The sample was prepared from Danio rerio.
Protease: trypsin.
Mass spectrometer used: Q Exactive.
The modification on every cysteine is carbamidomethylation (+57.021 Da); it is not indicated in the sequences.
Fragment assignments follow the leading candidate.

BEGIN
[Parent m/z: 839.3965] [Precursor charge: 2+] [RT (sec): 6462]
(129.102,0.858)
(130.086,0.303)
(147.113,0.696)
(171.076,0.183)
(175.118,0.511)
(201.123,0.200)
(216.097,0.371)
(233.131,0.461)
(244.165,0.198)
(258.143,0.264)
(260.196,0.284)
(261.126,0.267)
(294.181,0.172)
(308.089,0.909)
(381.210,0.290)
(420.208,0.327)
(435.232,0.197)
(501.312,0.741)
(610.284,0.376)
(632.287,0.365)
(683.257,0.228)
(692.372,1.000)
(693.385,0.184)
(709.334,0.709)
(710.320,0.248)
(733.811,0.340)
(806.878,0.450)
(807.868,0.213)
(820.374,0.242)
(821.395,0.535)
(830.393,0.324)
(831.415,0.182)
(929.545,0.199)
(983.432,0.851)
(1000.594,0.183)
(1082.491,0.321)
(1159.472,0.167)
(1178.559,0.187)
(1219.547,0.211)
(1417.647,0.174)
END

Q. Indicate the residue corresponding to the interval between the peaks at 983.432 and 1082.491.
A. The two peaks differ by 99.059; this matches valine (V), residue mass 99.068.

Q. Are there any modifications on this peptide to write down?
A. Yes. Modification list: oxidation on M1.

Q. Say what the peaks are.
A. 129.102: y1-H2O+, 130.086: y1-NH3+, 147.113: y1+, 233.131: a2+, 258.143: y2-H2O+, 261.126: b2+, 294.181: b3-CH4SO+, 420.208: y4+, 435.232: internal-PTHV, 610.284: y11++, 632.287: y6+, 709.334: y13++, 820.374: y8+, 830.393: precursor-H2O++, 983.432: y9+, 1082.491: y10+, 1219.547: y11+, 1417.647: y13+

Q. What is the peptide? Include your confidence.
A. M[Oxidation]LPTHVYSTPDGSEK
ID confidence: almost certain

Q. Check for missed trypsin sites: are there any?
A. None present.